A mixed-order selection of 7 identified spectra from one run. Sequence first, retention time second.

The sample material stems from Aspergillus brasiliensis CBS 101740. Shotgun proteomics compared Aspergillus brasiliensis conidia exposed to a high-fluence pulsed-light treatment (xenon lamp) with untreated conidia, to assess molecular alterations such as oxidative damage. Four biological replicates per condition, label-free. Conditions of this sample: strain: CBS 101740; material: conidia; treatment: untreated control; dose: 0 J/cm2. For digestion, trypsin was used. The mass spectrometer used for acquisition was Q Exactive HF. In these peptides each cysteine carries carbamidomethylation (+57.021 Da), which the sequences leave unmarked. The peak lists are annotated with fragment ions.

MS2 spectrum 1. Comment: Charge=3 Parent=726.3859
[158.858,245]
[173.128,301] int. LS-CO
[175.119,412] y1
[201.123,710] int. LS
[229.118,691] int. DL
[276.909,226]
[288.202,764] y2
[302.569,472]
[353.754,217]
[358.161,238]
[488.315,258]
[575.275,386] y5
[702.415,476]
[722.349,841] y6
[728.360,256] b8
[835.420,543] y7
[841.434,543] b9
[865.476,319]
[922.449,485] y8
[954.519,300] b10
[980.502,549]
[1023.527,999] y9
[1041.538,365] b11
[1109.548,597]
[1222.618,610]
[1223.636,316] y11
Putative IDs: {"AGGTKPSELLSITSLFGDDLR": "99%"}
RT: 81.0 min

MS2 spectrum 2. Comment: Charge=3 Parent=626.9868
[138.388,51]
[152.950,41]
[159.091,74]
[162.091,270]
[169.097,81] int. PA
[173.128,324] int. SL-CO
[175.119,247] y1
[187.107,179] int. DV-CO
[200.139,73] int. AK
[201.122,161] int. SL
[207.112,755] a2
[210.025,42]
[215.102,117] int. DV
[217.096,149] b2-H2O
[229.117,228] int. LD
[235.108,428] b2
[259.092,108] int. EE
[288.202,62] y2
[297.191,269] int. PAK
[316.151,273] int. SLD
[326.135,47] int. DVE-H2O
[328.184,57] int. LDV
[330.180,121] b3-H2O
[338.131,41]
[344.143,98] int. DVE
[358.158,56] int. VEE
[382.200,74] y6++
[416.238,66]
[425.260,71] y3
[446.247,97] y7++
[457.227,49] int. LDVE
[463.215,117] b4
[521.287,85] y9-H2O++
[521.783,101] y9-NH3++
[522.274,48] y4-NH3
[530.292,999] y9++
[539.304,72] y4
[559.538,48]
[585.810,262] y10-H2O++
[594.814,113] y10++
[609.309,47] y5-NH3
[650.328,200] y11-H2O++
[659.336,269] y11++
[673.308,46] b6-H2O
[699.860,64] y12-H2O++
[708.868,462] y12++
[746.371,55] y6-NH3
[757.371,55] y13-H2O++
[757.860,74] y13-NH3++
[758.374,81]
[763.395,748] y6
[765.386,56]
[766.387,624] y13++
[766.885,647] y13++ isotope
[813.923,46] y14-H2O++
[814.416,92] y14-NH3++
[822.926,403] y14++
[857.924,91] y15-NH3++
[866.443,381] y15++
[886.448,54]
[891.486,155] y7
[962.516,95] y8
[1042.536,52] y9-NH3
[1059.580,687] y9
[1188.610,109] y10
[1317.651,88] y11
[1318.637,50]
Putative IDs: {"FSLDVEEPAKHSNHLR": "99%"}
RT: 26.2 min

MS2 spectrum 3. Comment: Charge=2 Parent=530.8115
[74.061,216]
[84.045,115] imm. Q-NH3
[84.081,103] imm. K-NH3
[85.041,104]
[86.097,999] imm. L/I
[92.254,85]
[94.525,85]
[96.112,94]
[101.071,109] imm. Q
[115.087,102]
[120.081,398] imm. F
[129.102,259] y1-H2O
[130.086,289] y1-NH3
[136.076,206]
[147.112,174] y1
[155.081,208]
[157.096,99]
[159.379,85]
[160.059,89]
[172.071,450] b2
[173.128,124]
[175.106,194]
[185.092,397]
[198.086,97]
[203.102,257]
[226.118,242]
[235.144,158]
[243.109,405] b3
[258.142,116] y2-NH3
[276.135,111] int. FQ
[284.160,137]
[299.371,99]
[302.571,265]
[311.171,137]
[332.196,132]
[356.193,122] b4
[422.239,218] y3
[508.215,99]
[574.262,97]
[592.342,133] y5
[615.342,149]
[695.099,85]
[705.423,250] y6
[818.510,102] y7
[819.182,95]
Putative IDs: {"GNALLGIFQK": "99%"}
RT: 65.3 min

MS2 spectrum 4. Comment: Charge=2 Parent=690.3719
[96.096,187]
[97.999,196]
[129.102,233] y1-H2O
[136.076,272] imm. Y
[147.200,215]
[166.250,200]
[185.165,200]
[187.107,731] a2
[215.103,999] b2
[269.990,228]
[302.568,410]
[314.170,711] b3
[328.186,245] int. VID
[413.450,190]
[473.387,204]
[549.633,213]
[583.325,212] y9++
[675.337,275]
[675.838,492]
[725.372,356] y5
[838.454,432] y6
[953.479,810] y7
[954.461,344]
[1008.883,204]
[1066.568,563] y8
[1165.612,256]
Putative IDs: {"DVVIDIVCYRK": "99%"}
RT: 52.9 min

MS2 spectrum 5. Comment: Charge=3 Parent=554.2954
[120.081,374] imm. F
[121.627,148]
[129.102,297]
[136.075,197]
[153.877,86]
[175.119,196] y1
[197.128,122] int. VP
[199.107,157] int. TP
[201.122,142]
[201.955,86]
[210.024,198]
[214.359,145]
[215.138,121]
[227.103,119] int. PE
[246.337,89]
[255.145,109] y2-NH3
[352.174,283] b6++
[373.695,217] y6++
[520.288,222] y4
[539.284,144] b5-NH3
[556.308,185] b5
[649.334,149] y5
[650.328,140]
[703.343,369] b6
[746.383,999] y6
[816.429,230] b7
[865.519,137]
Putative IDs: {"KVVDNM[Oxidation]IVPEFTPR": "99%"}
RT: 43.3 min

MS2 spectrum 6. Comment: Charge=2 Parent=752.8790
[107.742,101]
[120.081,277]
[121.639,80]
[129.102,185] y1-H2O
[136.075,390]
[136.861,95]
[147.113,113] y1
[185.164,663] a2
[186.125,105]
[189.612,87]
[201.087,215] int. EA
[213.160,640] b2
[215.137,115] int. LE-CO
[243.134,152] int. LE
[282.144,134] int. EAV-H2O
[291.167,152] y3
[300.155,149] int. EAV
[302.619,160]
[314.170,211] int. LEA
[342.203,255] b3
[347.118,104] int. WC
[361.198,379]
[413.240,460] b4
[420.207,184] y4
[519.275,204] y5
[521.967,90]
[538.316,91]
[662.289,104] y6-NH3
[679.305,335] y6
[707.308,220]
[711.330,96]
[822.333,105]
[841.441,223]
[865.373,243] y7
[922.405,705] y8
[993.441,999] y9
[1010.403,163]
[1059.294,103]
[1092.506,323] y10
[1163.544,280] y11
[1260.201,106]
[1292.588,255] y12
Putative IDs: {"VLEAVAGWCVEGSK": "99%"}
RT: 56.8 min

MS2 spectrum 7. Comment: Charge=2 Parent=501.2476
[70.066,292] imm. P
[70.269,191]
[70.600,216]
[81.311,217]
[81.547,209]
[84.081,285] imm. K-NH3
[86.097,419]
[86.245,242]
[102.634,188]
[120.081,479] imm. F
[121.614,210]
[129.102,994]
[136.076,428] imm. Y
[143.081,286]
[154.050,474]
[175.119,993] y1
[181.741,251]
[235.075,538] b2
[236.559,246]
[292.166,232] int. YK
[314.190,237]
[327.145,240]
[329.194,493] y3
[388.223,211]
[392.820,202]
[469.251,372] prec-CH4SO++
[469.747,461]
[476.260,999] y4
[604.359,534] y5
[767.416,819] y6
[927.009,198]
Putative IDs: {"SM[Oxidation]YKFPGR": "99%"}
RT: 17.2 min